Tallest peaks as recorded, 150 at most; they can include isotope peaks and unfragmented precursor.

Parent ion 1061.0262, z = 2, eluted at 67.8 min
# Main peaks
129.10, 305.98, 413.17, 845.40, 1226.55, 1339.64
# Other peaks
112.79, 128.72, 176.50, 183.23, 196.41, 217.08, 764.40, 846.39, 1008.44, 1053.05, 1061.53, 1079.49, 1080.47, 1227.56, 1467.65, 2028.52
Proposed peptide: [Gln->pyro-Glu]-QVSDLKQLFAYPGC[Carbamidomethyl]DAGIR
Conf.: 90%
Mods: cyclisation to pyroglutamate on the N-terminus and carbamidomethylation on C14; Elemental formula: C94H145N25O29S; Monoisotopic mass: 2120.0361 Da; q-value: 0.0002; Protein's organism: Homo sapiens; Order not shown by the fragments: Q1-D4, L5-Q7, P12-R19
Annotated peaks:
845.40 → y8
1008.44 → y9 +Y
1079.49 → y10 +A
1226.55 → y11 +F
1339.64 → y12 +L
413.17 → b4
764.40 → b7-H2O
1227.56 → y11 isotope

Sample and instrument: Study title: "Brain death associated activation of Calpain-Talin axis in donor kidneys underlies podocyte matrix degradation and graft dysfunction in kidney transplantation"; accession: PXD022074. The sample was taken from Homo sapiens. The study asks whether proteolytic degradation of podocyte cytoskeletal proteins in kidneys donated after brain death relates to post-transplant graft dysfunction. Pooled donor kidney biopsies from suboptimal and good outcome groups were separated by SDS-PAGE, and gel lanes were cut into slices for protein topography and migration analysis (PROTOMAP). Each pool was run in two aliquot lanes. Experimental condition: run type: fraction series; material: kidney cortex biopsy, pooled; fraction: gel slice 03. Digestion enzyme: trypsin. Mass spectrometer used: Q Exactive HF.